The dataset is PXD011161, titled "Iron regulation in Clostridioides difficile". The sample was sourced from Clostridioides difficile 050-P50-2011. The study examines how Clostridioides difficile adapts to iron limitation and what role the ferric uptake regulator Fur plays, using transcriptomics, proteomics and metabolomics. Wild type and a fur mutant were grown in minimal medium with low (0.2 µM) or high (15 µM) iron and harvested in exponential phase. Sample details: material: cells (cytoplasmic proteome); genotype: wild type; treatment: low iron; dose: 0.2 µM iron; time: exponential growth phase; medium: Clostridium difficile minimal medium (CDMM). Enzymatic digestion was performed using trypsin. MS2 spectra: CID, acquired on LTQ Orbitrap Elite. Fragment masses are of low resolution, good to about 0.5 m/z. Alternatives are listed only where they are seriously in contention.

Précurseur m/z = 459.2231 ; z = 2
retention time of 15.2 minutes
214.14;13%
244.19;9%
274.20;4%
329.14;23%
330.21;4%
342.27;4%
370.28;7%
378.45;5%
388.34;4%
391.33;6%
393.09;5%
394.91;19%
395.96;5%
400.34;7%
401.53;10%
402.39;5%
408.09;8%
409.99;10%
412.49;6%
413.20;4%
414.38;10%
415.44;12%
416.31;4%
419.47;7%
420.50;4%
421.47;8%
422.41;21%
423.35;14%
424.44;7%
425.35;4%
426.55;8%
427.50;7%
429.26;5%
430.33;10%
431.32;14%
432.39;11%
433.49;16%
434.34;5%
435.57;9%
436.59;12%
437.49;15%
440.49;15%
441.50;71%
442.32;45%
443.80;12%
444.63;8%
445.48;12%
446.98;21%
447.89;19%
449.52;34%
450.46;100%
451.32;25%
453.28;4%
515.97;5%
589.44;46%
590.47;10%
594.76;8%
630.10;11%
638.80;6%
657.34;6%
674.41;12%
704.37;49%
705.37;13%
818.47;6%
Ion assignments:
* 244.19 = y2 +PK
* 391.33 = y3 +M(+15.99)
* 589.44 = y5 +PT
* 704.37 = y6 +D
* 818.47 = y7 +N
* 409.99 = y7++
* 214.14 = b2 +VN
* 329.14 = b3 +D
* 674.41 = b6 +PTM(+15.99)
* 657.34 = b6-NH3
* 450.46 = precursor-H2O++
* 590.47 = y5 13C
* 705.37 = y6 13C
Candidates, best first:
#1 VNDPTM(+15.99)PK - 99%
Mods: oxidation on M6
Monoisotopic mass: 916.4324 Da
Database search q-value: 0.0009
Observed mass: 916.432 Da
Stretches of unproven order: P4-T5, P7-K8